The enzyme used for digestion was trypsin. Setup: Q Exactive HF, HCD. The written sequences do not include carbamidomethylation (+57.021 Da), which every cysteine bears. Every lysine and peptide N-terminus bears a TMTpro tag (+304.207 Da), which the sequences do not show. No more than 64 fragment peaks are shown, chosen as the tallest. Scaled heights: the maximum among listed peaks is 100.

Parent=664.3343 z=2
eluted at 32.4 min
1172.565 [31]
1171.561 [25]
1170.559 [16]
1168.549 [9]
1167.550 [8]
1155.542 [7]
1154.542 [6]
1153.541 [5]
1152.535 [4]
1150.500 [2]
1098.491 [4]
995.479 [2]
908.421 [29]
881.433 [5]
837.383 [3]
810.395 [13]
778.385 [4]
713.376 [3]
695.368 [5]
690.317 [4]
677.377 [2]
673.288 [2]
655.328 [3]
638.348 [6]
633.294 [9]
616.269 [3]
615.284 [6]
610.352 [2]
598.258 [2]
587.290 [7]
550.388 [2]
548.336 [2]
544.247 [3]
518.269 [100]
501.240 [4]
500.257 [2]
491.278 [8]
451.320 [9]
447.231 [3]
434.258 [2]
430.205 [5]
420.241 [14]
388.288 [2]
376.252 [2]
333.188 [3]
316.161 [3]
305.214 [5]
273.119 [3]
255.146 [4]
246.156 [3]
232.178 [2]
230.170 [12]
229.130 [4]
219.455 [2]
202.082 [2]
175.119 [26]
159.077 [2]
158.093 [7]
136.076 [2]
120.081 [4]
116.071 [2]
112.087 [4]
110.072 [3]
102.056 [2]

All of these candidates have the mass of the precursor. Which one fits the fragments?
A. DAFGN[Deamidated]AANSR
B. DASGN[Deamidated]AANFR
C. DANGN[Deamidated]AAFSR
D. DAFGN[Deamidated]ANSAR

DAFGN[Deamidated]ANSAR, candidate D. Matching b and y ions: 14 for A, 6 for B, 6 for C and 17 for D.

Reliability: 99%
Identified fragments: 175.119 (y1 +R), 246.156 (y2 +A), 333.188 (y3 +S), 447.231 (y4 +N), 518.269 (y5 +A), 633.294 (y6 +N[Deamidated]), 690.317 (y7 +G), 837.383 (y8 +F), 908.421 (y9 +A), 420.241 (b1 +D), 491.278 (b2 +A), 638.348 (b3 +F), 695.368 (b4 +G), 810.395 (b5 +N[Deamidated]), 881.433 (b6 +A), 995.479 (b7 +N), 1153.541 (b9 +SA), 158.093 (y1-NH3), 229.130 (y2-NH3), 316.161 (y3-NH3), 430.205 (y4-NH3), 500.257 (y5-H2O), 501.240 (y5-NH3), 615.284 (y6-H2O), 616.269 (y6-NH3), 673.288 (y7-NH3), 610.352 (a3), 655.328 (prec-H2O²⁺), 159.077 (SA internal), 202.082 (NS internal), 273.119 (ANS internal), 112.087 (R-NH3 immonium), 120.081 (F immonium), 305.214 (intact tag), 1154.542 (b9 iso1), 1155.542 (b9 iso2)